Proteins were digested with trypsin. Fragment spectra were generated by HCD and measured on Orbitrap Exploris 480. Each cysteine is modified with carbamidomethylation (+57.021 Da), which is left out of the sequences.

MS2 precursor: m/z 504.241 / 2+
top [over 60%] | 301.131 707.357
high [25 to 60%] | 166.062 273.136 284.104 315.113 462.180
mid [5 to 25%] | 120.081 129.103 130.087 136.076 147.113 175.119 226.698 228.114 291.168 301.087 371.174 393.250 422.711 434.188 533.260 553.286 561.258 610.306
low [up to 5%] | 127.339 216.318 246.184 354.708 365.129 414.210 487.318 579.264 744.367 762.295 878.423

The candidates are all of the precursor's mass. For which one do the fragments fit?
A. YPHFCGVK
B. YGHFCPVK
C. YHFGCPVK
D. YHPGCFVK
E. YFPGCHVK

D, i.e. YHPGCFVK. How many b and y ions does each candidate match? 5 for A, 4 for B, 6 for C, 9 for D and 4 for E.

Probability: 99%
Peak identities:
  301.13 b(2)
  707.36 y(6)
  273.14 a(2)
  462.18 int(PGCF)
  315.11 int(PGC)
  610.31 y(5)
  129.10 y(1)-H2O
  147.11 y(1)
  553.29 y(4)
  136.08 immonium Y
  422.71 y(7)^2
  393.25 y(3)
  130.09 y(1)-NH3
  120.08 immonium F
  762.30 b(6)
  246.18 y(2)
  365.13 int(GCF)